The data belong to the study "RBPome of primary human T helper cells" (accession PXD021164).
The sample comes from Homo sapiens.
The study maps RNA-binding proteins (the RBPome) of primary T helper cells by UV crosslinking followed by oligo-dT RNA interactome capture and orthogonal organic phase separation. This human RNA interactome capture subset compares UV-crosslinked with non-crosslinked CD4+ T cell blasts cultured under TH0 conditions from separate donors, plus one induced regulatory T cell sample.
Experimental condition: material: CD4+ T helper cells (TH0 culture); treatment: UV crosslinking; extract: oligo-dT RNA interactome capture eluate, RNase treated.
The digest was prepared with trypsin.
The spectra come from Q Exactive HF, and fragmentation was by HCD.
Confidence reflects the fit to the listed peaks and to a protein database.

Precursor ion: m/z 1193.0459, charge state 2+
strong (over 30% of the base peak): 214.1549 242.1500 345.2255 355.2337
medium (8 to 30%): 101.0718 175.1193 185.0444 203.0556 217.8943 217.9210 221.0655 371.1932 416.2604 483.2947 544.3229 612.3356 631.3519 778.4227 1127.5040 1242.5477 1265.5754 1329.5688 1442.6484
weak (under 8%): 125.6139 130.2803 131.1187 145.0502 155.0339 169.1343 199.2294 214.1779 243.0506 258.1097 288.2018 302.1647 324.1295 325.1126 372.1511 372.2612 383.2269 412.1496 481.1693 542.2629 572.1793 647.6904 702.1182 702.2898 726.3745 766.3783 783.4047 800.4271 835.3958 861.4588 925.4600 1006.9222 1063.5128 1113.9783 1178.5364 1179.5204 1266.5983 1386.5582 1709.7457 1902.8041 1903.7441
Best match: (cam)-AILQENGC(cam)LSDSDM(ox)FSQAGLR
How sure: 75%
Also possible: none of these (confidence 25%)
Observed mass: 2384.077 Da
Labelled peaks: 101.0718 is a1 | 175.1193 is y1 | 214.1549 is a2 | 242.1500 is b2 | 258.1097 is QE internal | 288.2018 is y2 | 345.2255 is y3 | 355.2337 is b3 | 371.1932 is LQE internal | 372.1511 is QEN internal | 416.2604 is y4 | 483.2947 is b4 | 544.3229 is y5 | 612.3356 is b5 | 631.3519 is y6 | 726.3745 is b6 | 766.3783 is b7-NH3 | 778.4227 is y7 | 783.4047 is b7 | 861.4588 is y8-CH4SO | 925.4600 is y8 | 1006.9222 is y18-H2O^2+ | 1063.5128 is y10-CH4SO | 1127.5040 is y10 | 1178.5364 is y11-CH4SO | 1242.5477 is y11 | 1265.5754 is y12-CH4SO | 1329.5688 is y12 | 1442.6484 is y13 | 1709.7457 is y16-CH4SO | 1902.8041 is y17